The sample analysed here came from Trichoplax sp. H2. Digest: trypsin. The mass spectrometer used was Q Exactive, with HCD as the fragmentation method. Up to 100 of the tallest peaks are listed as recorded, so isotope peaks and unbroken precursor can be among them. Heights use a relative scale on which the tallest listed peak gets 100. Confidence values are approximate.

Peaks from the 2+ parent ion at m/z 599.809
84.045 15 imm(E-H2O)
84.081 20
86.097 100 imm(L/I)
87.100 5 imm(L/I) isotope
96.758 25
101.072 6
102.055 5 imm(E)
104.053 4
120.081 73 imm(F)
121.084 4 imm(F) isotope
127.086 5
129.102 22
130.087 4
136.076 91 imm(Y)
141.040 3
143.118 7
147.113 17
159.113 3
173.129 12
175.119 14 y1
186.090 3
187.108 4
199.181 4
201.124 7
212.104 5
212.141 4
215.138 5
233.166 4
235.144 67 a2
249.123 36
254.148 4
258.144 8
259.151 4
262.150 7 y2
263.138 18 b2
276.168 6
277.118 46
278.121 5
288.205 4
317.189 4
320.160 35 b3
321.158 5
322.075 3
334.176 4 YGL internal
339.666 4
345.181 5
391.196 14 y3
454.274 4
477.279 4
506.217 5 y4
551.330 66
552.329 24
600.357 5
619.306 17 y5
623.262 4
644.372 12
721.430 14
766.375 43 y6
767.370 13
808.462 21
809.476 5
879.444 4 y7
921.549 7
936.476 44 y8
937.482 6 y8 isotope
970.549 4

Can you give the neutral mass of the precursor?
1197.603 Da, i.e. (m/z − 1.00728) × 2.

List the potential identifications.
1) VYGLFLDESR | 0.99

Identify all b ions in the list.
b2 and b3.

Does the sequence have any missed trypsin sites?
No, none.

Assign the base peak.
The peak at m/z 86.097 comes from imm(L/I), that is, the immonium ion of leucine or isoleucine.

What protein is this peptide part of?
RuvB-like helicase (TRIADDRAFT_36940, B3RKS2, Trichoplax adhaerens), residues 430 to 439.